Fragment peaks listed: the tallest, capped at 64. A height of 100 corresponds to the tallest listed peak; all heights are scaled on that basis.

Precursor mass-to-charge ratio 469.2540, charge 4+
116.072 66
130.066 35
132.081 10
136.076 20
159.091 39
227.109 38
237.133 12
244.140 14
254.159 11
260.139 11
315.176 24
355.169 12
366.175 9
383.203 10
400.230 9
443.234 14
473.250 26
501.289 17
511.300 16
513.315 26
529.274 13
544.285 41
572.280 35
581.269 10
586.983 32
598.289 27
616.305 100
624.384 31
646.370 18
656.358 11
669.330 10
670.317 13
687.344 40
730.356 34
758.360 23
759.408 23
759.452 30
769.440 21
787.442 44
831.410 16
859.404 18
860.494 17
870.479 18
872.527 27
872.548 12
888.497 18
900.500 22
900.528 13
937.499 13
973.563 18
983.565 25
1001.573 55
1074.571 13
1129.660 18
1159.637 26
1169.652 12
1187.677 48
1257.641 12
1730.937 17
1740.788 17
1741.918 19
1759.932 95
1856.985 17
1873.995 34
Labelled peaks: 116.072: y1 +P | 529.274: y4 +RQE | 616.305: y5 +S | 687.344: y6 +A | 544.285: y9^2+ +LTW | 624.384: b5 | 787.442: b6 +Y | 900.528: b7 +L | 1001.573: b8 +T | 501.289: b8^2+ | 1187.677: b9 +W | 586.983: b14^3+ | 227.109: y2-H2O | 355.169: y3-H2O | 598.289: y5-H2O | 669.330: y6-H2O | 670.317: y6-NH3 | 769.440: b6-H2O | 983.565: b8-H2O | 1169.652: b9-H2O | 1741.918: b14-NH3 | 759.452: a6 | 872.527: a7 | 937.499: precursor^2+ | 1873.995: precursor | 244.140: SR internal | 254.159: PR internal | 315.176: ASR internal | 383.203: PRE internal | 443.234: ASRQ internal | 511.300: PREK internal | 136.076: immonium Y | 159.091: immonium W
Candidate peptides:
1. LPREKYLTWASRQEP | confident, 99%
Modified residues: none | Monoisotopic mass: 1872.9846 Da | Explained intensity: 59% | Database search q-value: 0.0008 | Precursor neutral mass: 1872.987 Da | Stretches of unproven order: L1-K5, R12-E14

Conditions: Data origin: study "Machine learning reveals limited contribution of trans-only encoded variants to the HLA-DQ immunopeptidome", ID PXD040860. The analysed material came from Homo sapiens. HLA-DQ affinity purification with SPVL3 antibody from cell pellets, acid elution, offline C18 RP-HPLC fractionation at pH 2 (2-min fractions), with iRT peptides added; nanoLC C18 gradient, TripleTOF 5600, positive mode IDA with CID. Sample details: run type: fraction series; strain: IHW09100; material: HLA-homozygous B lymphoblastoid cells; medium: RPMI with 15% fetal bovine serum and sodium pyruvate; extract: HLA-DQ-bound peptides (SPVL3 antibody affinity eluate); fraction: RP-HPLC fraction 21. Undigested sample; no protease applied. The data come from TripleTOF 5600.